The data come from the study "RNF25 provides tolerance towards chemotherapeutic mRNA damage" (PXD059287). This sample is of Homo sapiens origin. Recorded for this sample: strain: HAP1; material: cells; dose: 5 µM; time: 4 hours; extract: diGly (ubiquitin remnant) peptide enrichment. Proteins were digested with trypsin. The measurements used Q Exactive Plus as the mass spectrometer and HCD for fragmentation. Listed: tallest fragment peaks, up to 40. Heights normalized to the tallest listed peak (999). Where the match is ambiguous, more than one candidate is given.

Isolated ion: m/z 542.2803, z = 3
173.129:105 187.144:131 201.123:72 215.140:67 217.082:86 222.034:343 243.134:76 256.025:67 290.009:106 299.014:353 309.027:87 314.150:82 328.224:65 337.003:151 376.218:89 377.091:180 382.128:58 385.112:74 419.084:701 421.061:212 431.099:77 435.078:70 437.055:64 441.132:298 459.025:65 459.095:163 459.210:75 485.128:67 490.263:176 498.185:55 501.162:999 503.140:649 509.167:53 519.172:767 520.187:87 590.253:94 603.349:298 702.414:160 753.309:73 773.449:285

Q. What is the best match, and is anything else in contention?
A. {"TDLEMYVAVLNTQK": "secure, 99%"}

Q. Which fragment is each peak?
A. 217.082 b2; 376.218 y3; 459.210 b4; 490.263 y4; 590.253 b5; 603.349 y5; 702.414 y6; 753.309 b6; 773.449 y7

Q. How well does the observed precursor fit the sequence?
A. Calculation gives m/z 542.2799, hence an error of +0.8 ppm.

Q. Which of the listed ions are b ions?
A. b2, b4, b5 and b6.

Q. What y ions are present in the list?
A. y3, y4, y5, y6 and y7.